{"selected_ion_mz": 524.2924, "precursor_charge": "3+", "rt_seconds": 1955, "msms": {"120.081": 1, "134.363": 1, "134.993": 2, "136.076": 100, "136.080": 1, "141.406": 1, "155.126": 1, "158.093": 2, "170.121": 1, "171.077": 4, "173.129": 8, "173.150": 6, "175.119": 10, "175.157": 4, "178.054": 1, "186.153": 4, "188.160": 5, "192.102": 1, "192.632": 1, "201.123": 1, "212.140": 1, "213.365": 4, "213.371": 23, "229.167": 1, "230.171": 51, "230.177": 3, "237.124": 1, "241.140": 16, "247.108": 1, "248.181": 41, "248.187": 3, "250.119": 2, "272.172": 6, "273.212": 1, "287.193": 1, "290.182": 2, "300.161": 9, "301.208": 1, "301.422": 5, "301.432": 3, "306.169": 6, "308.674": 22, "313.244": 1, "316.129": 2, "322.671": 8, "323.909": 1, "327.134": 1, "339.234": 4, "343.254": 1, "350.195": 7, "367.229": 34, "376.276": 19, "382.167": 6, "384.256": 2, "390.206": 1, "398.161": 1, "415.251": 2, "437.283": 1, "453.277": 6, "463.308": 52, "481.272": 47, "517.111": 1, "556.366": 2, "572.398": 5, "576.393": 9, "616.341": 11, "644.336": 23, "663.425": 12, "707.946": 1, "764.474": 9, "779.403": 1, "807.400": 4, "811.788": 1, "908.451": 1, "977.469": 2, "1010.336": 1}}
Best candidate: (+229.16)-HNYYTSISK(+229.16)
Certainty: 0.99
Theoretical neutral mass: 1569.8557 Da | Error: -0.2 ppm | Intensity explained: 65% | Protein: Phosphoglycerate mutase 2 (Pgam2, O70250) | Order not shown by the fragments: none
Matched peaks: immonium Y 136.076; internal SI-CO 173.129; internal SI 201.123; cleaved tag 230.171; b2 2+ 241.140; b3 2+ 322.671; internal YY 327.134; a1 339.234; b1 367.229; y1 376.276; a2 453.277; y2 463.308; b2 481.272; y3 576.393; a3 616.341; b3 644.336; y4 663.425; y5 764.474; a4 779.403; b4 807.400; b5 908.451; b6-H2O 977.469

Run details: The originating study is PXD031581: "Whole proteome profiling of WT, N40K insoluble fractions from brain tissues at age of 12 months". The sample material stems from Mus musculus. Recorded for this sample: run type: fraction series; material: hippocampus; time: 12 months of age; extract: RIPA-insoluble fraction (8 M urea, 2% SDS); tmt mix: wild type and N40K transgenic; fraction: 15. Proteins were cut into peptides with trypsin. Run on Q Exactive HF, fragmented with HCD.